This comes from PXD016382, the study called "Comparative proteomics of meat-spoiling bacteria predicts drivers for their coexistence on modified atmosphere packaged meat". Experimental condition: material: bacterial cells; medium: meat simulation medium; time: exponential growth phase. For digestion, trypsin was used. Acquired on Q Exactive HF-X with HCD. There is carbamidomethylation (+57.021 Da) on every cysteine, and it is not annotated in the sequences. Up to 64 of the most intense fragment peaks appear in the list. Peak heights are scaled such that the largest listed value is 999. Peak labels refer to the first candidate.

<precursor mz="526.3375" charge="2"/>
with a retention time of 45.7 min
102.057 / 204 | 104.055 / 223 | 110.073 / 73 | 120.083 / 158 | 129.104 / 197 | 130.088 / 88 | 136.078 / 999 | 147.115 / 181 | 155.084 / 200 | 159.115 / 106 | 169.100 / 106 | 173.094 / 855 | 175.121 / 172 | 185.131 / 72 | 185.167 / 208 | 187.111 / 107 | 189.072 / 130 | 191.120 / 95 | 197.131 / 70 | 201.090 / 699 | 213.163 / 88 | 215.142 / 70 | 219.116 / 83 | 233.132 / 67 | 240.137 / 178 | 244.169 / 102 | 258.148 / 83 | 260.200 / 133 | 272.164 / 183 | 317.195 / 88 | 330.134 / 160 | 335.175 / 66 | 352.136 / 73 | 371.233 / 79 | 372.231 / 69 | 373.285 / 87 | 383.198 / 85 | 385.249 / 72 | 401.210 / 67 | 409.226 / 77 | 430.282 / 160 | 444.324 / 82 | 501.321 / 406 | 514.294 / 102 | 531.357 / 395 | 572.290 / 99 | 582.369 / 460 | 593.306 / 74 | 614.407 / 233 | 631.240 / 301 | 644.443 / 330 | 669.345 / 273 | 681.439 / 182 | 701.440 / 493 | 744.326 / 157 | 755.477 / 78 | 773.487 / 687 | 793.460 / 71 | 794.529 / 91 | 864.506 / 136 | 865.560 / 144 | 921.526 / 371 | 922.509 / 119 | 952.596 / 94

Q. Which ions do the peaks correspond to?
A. y1 at 147.115, y2 at 244.169, y4 at 372.231, y6 at 582.369, y7 at 681.439, y8 at 794.529, y9 at 865.560, y10 at 952.596, b2 at 187.111, b3 at 258.148, b4 at 371.233, y1-H2O at 129.104, y1-NH3 at 130.088, b2-H2O at 169.100, b3-H2O at 240.137, a2 at 159.115

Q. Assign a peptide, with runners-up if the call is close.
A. VSALVPIAGPK
Probability: 0.99
Another precursor seems to contribute: MGYSLAIAAR, 2+, precursor 526.79. Ions: y1 at 175.121, b2 at 189.072, y3 at 317.195, b3 at 352.136, y4 at 430.282, y5 at 501.321, y6 at 614.407, y7 at 701.440, y8 at 864.506, y9 at 921.526